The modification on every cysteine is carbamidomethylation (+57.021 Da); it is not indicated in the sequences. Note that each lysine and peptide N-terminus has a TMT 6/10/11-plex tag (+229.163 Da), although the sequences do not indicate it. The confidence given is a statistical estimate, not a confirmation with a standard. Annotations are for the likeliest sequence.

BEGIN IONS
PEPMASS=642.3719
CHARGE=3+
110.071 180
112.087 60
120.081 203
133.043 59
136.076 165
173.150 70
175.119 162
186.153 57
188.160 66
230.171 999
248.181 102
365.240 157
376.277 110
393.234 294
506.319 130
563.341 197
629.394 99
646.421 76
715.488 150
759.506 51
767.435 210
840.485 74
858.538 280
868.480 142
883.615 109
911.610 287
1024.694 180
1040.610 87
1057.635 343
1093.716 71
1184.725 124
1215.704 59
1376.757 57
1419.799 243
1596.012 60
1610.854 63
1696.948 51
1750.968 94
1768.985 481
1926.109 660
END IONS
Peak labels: 112.09 R-17 immonium, 120.08 F immonium, 136.08 Y immonium, 175.12 y1, 230.17 cleaved tag, 365.24 a1, 393.23 b1, 506.32 b2, 563.34 b3, 629.39 y4-17, 646.42 y4, 759.51 y5, 767.44 b5, 840.49 a6, 868.48 b6, 1040.61 y8-17, 1057.64 y8, 1215.70 y10, 1419.80 y12
Assignment: YLGFGTPSNLGKGR, confident, 99%
Modifications: only the fixed ones | Molecular formula: C82[13C]8H143N21[15N]2O23 | Theoretical neutral mass: 1924.0936 Da | Error: +0.1 ppm | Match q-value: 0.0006 | Organism: Homo sapiens

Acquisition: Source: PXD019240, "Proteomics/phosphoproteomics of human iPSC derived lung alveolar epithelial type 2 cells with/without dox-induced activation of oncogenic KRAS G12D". Sample from Homo sapiens. Recorded for this sample: strain: iPSC line with NKX2-1 GFP and SFTPC tdTomato reporters; material: iPSC-derived alveolar epithelial type 2 cells; genotype: doxycycline-inducible KRAS G12D in AAVS1; extract: whole proteome; tmt mix: doxycycline vs vehicle. Peptides were produced with trypsin as the protease. Analysis was carried out on Q Exactive HF-X. Multiply charged fragments may be listed at their singly charged m/z, since the data were charge-deconvoluted.